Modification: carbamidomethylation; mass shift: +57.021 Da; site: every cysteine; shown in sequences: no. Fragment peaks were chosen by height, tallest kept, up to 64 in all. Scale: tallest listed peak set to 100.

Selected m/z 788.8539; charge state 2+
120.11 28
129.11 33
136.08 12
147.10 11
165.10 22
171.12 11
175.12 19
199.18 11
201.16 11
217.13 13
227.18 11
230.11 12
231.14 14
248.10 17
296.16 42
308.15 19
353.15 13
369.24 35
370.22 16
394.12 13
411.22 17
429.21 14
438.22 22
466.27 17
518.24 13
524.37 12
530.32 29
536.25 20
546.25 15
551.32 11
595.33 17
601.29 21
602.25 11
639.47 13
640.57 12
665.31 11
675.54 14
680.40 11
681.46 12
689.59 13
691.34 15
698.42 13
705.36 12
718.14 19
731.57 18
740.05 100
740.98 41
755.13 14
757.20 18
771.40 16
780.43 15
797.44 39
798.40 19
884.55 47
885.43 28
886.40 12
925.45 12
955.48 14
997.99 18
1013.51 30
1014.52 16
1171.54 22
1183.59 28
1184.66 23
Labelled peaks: [(175.12, "y1 +R"), (530.32, "y5"), (601.29, "y6 +A"), (797.44, "y8 +PV"), (884.55, "y9 +S"), (1013.51, "y10 +E"), (1183.59, "y12 +GL"), (705.36, "y14^2 +PE"), (394.12, "b3 +S[Phospho]PE"), (296.16, "b3-98"), (353.15, "b4-98"), (466.27, "b5-98"), (546.25, "b5-18"), (595.33, "b6-98"), (536.25, "a5"), (665.31, "a6"), (740.05, "precursor-98^2"), (798.40, "y8+i"), (885.43, "y9+i"), (1014.52, "y10+i"), (1184.66, "y12+i")]
Candidates, best first:
* S[Phospho]PEGLESPVAGPSNR, 99%
PTMs: phosphorylation on S1; Theoretical neutral mass: 1575.6930 Da; Matched intensity: 45%; Backbone bonds with an ion: 8 of 14; From protein: E3 ubiquitin-protein ligase HECW1 (HECW1, Q76N89); Position in protein: 783-797; Taxon: Homo sapiens; Observed mass: 1575.693 Da

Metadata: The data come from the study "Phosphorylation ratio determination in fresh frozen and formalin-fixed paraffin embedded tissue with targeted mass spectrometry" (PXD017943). Sample origin: Homo sapiens. Spectra were acquired on Orbitrap Fusion Lumos. MS2 resolution: low (0.5 m/z tolerance).